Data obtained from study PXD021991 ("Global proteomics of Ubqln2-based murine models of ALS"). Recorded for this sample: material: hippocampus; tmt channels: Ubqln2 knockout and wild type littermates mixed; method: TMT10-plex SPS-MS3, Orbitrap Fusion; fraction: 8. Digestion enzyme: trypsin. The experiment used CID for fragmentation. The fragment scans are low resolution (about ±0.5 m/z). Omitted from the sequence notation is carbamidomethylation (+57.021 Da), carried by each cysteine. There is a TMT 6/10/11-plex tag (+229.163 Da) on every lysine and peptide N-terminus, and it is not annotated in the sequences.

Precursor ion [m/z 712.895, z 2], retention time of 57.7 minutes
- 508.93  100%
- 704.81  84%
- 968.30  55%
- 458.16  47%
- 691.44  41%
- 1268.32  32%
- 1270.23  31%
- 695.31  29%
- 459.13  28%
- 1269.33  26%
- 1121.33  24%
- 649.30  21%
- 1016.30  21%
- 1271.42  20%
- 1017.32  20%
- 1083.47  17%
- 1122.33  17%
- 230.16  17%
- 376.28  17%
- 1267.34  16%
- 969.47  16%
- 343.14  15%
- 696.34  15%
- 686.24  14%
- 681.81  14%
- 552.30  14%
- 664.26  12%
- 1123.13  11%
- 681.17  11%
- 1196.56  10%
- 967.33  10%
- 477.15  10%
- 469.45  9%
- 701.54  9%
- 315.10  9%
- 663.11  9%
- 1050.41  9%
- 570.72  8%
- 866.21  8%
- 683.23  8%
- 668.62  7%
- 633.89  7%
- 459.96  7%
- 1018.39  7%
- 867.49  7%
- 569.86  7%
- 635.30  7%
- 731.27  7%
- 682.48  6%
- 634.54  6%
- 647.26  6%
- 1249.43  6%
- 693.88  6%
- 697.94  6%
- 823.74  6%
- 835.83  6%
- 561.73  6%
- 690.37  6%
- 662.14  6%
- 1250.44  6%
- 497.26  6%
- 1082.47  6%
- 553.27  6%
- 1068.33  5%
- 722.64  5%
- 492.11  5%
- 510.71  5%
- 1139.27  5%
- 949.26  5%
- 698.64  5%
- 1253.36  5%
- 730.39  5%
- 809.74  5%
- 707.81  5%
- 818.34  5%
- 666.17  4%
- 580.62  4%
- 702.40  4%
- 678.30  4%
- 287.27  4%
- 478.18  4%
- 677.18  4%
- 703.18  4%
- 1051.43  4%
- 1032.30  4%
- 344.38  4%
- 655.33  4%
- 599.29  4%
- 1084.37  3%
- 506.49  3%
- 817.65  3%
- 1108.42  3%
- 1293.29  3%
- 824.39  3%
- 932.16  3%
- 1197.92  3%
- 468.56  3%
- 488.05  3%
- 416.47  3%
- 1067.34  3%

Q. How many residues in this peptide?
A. The peptide has 9 residues.

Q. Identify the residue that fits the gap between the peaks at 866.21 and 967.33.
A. The separation is 101.12, consistent with threonine (T) at residue mass 101.05.

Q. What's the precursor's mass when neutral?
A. The value is 1423.775 Da, the product of (m/z − 1.00728) and 2.

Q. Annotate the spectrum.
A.
m/z 315.10: a1
m/z 343.14: b1
m/z 376.28: y1
m/z 458.16: b2
m/z 477.15: y2
m/z 478.18: y2 isotope
m/z 678.30: y4-NH3
m/z 695.31: y4
m/z 696.34: y4 isotope
m/z 704.81: p-NH3^2
m/z 730.39: b5
m/z 866.21: y6
m/z 967.33: y7
m/z 1082.47: y8

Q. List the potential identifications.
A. LDTGNSMTK [near certain, 99%]

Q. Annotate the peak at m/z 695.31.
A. Peak at m/z 695.31, assigned y4: the last 4 residues (SMTK), charge 1+.

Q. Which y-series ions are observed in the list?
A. y1, y2, y4, y6, y7 and y8.

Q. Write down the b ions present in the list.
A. b1, b2 and b5.

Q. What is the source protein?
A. Centrosomal protein of 41 kDa (CEP41, Q9BYV8, Homo sapiens), residues 30 to 38; the same sequence is also encoded elsewhere (other genes: 1).